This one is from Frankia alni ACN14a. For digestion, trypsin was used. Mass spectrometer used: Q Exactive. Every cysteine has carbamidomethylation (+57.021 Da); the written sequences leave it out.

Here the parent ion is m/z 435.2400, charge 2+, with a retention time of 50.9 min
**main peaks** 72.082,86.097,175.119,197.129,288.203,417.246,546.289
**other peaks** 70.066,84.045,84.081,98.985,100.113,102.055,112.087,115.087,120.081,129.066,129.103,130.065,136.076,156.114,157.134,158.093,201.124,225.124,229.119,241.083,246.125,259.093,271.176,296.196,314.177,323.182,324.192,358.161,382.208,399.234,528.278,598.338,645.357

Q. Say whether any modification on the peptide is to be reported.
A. Yes, the following: cyclisation to pyroglutamate on the N-terminus.

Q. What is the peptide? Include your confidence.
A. [Gln->pyro-Glu]-QIVEELR
Estimated confidence: 99%

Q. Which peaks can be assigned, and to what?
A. y1 = 175.119, y2 = 288.203, y3 = 417.246, y4 = 546.289, y5 = 645.357, y5(2+) = 323.182, b2 = 225.124, b3 = 324.192, y1-NH3 = 158.093, y2-NH3 = 271.176, y3-H2O = 399.234, y4-H2O = 528.278, y5-H2O(2+) = 314.177, a1 = 84.045, a2 = 197.129, a3 = 296.196, int(VE-CO) = 201.124, int(VE) = 229.119, int(EE-H2O) = 241.083, int(EE) = 259.093, int(VEE) = 358.161, V immonium = 72.082, L/I immonium = 86.097, E immonium = 102.055, R-NH3 immonium = 112.087

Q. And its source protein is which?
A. ATP synthase subunit b (atpF, Q0RDB0), residues 107 to 113.